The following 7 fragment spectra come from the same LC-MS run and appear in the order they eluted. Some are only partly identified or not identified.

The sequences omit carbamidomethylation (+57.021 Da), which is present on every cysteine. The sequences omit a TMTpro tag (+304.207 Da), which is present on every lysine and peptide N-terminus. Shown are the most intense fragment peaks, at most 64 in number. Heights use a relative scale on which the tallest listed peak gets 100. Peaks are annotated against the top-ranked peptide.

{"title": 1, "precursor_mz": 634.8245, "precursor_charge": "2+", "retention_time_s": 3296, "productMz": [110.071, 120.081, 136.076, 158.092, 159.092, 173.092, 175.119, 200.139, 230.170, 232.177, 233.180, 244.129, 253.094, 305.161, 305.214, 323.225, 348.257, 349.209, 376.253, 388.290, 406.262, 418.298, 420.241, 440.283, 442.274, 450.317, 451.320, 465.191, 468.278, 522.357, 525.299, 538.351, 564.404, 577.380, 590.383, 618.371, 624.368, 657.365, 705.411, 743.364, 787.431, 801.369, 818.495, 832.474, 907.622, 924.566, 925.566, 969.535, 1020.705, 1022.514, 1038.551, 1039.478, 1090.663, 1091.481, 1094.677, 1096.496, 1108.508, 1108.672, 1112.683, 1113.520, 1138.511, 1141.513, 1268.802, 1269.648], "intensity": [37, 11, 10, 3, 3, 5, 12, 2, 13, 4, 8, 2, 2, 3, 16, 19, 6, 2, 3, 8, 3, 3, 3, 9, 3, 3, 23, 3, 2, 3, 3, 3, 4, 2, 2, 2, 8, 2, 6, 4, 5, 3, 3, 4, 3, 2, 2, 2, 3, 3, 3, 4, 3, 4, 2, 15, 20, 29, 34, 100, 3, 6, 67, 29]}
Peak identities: [(305.214, "intact tag"), (175.119, "y1+"), (120.081, "imm(F)"), (136.076, "imm(Y)"), (440.283, "a1+"), (624.368, "b3+"), (787.431, "b4+"), (801.369, "y6+"), (525.299, "b2+"), (465.191, "y3-NH3+"), (158.092, "y1-NH3+"), (305.161, "y2-NH3+"), (468.278, "b1+")]
Plausible peptides:
1) YGVYCFR (confidence 50%)

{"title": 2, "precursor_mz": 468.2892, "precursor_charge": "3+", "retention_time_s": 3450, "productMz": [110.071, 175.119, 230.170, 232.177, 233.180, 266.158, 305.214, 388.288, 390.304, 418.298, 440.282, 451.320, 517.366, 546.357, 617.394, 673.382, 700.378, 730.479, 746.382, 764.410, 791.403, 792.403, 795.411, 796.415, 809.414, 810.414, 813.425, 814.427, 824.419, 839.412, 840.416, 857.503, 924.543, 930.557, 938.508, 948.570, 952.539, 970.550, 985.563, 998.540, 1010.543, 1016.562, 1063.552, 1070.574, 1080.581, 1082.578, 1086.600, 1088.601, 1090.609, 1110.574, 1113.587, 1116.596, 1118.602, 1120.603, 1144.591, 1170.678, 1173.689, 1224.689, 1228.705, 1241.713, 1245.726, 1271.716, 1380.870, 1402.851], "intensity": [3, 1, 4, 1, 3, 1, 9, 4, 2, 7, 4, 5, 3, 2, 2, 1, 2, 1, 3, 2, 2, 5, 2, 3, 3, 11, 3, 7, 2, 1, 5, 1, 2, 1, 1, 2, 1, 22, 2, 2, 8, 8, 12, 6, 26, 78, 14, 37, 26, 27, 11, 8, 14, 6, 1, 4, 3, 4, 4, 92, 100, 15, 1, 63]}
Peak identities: [(1402.851, "p+"), (305.214, "intact tag"), (418.298, "b1+"), (451.320, "y1+"), (390.304, "a1+"), (546.357, "b2+"), (617.394, "b3+"), (924.543, "a6+"), (985.563, "y6+"), (952.539, "b6+"), (673.382, "y3+"), (730.479, "b4+"), (857.503, "y5+")]
Plausible peptides:
1) LQAIAEK and a sodium ion in place of a proton (+21.982 Da), position not fixed by the fragments (confidence 40%)

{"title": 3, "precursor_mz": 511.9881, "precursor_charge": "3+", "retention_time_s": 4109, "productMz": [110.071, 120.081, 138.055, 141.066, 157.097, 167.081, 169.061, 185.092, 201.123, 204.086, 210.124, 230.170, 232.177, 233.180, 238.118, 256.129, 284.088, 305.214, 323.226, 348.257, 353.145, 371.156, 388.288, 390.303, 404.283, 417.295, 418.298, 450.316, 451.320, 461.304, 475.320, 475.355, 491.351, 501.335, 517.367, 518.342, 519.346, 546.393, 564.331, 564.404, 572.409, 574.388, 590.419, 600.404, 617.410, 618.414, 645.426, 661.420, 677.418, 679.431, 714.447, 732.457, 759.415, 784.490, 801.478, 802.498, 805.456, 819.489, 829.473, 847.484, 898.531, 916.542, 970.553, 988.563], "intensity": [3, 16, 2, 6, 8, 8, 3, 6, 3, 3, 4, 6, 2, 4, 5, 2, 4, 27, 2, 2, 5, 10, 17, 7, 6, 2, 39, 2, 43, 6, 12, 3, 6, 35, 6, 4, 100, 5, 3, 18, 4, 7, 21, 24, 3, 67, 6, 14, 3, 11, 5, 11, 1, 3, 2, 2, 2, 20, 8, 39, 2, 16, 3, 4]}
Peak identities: [(519.346, "b2+"), (618.414, "b3+"), (451.320, "y1+"), (418.298, "b1+"), (501.335, "b2-H2O+"), (305.214, "intact tag"), (600.404, "b3-H2O+"), (590.419, "a3+"), (819.489, "y5+"), (564.404, "y2+"), (916.542, "y6+"), (661.420, "y3+"), (732.457, "y4+"), (157.097, "int(PS-CO)"), (167.081, "int(PS-H2O)"), (390.303, "a1+"), (185.092, "int(PS)"), (141.066, "int(AD[Dehydrated]-CO)"), (491.351, "a2+"), (353.145, "int(PSAD[Dehydrated])"), (546.393, "y2-H2O+"), (238.118, "int(PSA-H2O)"), (714.447, "y4-H2O+"), (201.123, "int(TV)"), (784.490, "b5-H2O+"), (970.553, "b7+"), (169.061, "int(AD[Dehydrated])"), (801.478, "y5-H2O+"), (802.498, "b5+"), (898.531, "y6-H2O+"), (256.129, "int(PSA)")]
Plausible peptides:
1) LTVPSAD[Dehydrated]LK (confidence 85%)
Calculated mass: 1532.9423 Da | Backbone bonds with an ion: 8 of 8 | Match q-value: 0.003 | Protein match: Sodium- and chloride-dependent GABA transporter 3 (Slc6a11, P31647) | Order not shown by the fragments: none

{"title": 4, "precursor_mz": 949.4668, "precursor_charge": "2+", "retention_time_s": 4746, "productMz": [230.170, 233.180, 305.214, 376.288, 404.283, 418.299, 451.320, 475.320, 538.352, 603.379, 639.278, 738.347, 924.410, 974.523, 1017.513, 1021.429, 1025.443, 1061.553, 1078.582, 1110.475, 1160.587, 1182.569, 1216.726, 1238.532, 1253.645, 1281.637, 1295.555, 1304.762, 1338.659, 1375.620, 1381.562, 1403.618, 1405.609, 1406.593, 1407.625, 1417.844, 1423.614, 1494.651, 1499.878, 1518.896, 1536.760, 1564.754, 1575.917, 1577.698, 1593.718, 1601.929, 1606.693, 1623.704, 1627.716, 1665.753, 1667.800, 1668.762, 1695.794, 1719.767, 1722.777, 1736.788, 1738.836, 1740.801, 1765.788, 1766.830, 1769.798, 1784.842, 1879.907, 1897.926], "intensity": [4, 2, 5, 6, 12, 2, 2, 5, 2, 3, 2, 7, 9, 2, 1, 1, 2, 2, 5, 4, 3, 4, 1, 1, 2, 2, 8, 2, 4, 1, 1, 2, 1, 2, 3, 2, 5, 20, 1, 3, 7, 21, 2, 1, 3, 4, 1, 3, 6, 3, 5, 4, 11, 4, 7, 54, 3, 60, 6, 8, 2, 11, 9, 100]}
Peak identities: [(1897.926, "p+"), (1564.754, "b13+"), (1494.651, "y15+"), (404.283, "b1+"), (1695.794, "b14+"), (924.410, "y9+"), (1295.555, "y13+"), (1766.830, "b15+"), (738.347, "y7+"), (1536.760, "a13+"), (376.288, "a1+"), (305.214, "intact tag"), (1423.614, "y14+"), (475.320, "b2+"), (1667.800, "a14+"), (1110.475, "y11+"), (603.379, "b3+"), (1738.836, "a15+"), (1160.587, "b9+"), (639.278, "y6+"), (974.523, "b7+"), (1406.593, "y14-NH3+"), (1238.532, "y12+"), (1405.609, "y14-H2O+")]
Plausible peptides:
1) VAQGQGEGEVGPEMAL + a sodium ion in place of a proton (+21.982 Da) (site open) (confidence 90%)
Protein match: NADH dehydrogenase [ubiquinone] 1 beta subcomplex subunit 7 (Ndufb7, D3ZLT1)

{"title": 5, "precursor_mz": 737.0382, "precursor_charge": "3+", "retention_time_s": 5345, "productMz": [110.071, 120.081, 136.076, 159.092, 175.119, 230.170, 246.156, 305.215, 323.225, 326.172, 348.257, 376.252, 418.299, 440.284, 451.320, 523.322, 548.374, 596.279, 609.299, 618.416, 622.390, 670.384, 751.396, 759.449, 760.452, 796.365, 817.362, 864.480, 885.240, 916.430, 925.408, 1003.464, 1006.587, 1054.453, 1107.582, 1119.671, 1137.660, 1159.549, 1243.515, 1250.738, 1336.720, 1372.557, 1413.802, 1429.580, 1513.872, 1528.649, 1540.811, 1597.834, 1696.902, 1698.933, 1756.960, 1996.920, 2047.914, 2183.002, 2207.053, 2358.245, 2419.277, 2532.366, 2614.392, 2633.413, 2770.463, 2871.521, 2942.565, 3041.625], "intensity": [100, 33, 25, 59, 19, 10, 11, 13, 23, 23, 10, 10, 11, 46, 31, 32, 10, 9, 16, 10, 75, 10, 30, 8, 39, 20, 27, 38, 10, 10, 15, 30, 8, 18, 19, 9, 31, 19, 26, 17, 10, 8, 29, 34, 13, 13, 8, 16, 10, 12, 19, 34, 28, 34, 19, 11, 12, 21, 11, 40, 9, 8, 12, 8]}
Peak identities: [(159.092, "imm(W)"), (864.480, "b5+"), (120.081, "imm(F)"), (751.396, "b4+"), (1003.464, "y9+"), (817.362, "y7+"), (326.172, "int(PDL)"), (1107.582, "b7+"), (175.119, "y1+"), (1159.549, "y11+"), (305.215, "intact tag"), (916.430, "y8+")]
Plausible peptides:
1) FSPDLWGVSVCT[Dehydrated]VDGQR (confidence 55%)
2) FSPDLWGVSVCTVD[Dehydrated]GQR (confidence 30%)
Protein match: Glutaminase kidney isoform, mitochondrial (Gls, P13264)

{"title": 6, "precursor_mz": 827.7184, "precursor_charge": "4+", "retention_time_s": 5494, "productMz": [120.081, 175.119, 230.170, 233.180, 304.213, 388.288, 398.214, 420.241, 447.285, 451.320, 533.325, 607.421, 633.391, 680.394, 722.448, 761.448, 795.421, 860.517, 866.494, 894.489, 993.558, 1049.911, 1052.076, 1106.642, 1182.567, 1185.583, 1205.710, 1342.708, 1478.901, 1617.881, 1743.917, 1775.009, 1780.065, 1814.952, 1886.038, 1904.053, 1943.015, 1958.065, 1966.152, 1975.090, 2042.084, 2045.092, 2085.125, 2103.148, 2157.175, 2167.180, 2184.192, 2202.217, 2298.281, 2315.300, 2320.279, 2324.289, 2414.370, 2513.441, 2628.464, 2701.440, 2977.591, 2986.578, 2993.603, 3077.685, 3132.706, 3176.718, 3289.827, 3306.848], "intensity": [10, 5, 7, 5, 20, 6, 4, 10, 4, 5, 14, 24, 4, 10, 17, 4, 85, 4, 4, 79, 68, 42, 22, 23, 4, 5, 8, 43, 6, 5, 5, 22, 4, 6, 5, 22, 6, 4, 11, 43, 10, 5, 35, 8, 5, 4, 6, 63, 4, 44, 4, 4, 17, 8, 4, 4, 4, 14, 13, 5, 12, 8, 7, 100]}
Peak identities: [(795.421, "b4+"), (894.489, "b5+"), (993.558, "b6+"), (2202.217, "y13+"), (2315.300, "y14+"), (1975.090, "y11+"), (1342.708, "y8+"), (2085.125, "y12-H2O+"), (607.421, "y2+"), (1106.642, "b7+"), (1904.053, "y10+"), (1052.076, "y12++"), (1775.009, "y9+"), (304.213, "y2++"), (722.448, "y3+"), (2414.370, "y15+"), (533.325, "b2+"), (1966.152, "b12+"), (120.081, "imm(F)"), (680.394, "b3+"), (420.241, "b1+"), (1205.710, "b8+"), (2103.148, "y12+"), (2513.441, "y16+"), (2184.192, "y13-H2O+"), (175.119, "y1+"), (1886.038, "y10-H2O+"), (2628.464, "y17+"), (2298.281, "y14-NH3+"), (633.391, "int(AEK)"), (866.494, "a5+"), (2701.440, "b18+"), (761.448, "int(QAEK)"), (1958.065, "y11-NH3+")]
Plausible peptides:
1) DLFDVVIVQAEKPNFFN[Deamidated]DKR (confidence 90%)
2) DLFDVVIVQAEKPN[Deamidated]FFNDKR (confidence 10%)
Calculated mass: 3306.8434 Da | Backbone bonds with an ion: 15 of 19 | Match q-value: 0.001 | Order not shown by the fragments: P13-N17

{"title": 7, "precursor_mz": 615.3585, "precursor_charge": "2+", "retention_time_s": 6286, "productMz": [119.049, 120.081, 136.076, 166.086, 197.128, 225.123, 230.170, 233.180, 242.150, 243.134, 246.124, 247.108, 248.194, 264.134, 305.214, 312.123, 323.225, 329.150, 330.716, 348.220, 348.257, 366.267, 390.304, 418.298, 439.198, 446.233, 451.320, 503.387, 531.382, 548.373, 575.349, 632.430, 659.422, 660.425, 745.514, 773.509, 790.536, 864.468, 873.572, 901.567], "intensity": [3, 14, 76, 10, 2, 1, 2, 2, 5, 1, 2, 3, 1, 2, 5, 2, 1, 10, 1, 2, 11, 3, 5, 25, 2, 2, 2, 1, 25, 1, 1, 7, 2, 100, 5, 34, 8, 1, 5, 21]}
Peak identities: [(660.425, "b3+"), (136.076, "imm(Y)"), (773.509, "b4+"), (531.382, "b2+"), (418.298, "b1+"), (901.567, "b5+"), (120.081, "imm(F)"), (329.150, "y2+"), (166.086, "y1+"), (632.430, "a3+"), (390.304, "a1+"), (745.514, "a4+"), (873.572, "a5+"), (305.214, "intact tag"), (242.150, "int(LQ)"), (439.198, "y3-H2O+"), (503.387, "a2+"), (225.123, "int(LE-H2O)"), (243.134, "int(LE)")]
Plausible peptides:
1) LLELQYF (confidence 99%)
Calculated mass: 1228.7028 Da | Backbone bonds with an ion: 6 of 6 | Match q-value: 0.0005 | Protein match: Golgi apparatus protein 1 (Glg1, Q62638) | Order not shown by the fragments: none

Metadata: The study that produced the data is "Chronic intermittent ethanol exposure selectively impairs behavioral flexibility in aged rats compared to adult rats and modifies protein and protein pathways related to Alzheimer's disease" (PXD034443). organism=Rattus norvegicus. Experimental condition: material: hippocampus; time: aged (70 weeks old at start); tmt mix: ethanol gavage and water gavage rats; fraction: 10. Peptides were generated by digestion with trypsin. The instrument was Q Exactive HF.